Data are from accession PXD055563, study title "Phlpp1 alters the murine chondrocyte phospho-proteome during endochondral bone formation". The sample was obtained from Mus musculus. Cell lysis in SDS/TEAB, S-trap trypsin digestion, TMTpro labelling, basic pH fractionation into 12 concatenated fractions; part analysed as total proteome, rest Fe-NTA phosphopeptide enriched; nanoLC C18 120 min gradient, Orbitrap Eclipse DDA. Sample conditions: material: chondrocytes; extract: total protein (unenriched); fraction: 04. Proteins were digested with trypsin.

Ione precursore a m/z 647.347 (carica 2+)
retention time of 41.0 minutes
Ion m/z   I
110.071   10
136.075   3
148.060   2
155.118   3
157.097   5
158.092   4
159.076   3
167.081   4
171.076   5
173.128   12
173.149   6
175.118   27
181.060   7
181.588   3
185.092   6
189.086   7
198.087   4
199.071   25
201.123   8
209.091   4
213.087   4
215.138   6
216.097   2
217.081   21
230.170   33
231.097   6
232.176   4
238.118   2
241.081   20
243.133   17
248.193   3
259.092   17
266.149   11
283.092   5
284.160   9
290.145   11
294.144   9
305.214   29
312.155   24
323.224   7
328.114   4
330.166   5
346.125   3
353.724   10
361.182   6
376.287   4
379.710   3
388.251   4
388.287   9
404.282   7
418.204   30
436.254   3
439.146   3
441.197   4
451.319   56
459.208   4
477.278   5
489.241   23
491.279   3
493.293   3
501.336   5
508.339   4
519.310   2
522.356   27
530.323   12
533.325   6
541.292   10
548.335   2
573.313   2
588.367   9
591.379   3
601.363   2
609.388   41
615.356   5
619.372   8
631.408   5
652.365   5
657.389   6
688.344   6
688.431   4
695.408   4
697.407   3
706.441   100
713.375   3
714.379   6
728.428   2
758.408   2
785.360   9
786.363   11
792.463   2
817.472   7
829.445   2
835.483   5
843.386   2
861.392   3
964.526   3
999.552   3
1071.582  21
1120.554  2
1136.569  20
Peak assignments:
| m/z | ion |
|---|---|
| 451.319 | y1 |
| 522.356 | y2 |
| 609.388 | y3 |
| 706.441 | y4 |
| 353.724 | y4^2+ |
| 835.483 | y5 |
| 964.526 | y6 |
| 217.081 | b2 |
| 330.166 | b3 |
| 459.208 | b4 |
| 591.379 | y3-H2O |
| 688.431 | y4-H2O |
| 817.472 | y5-H2O |
| 199.071 | b2-H2O |
| 312.155 | b3-H2O |
| 441.197 | b4-H2O |
| 189.086 | a2 |
| 305.214 | cleaved tag |
Candidate: ESIEEPSAK[TMTpro]
Match probability: 99%
Modifications: a TMTpro tag on K9 | Formula: C49[13C]7H93N11[15N]2O21 | Calculated monoisotopic mass: 1292.6785 Da | Intensity explained: 39% | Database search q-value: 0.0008 | Protein match: U5 small nuclear ribonucleoprotein 200 kDa helicase (Snrnp200, Q6P4T2) | Residues: 1050-1058 | Species: Mus musculus | Order not shown by the fragments: E1-S2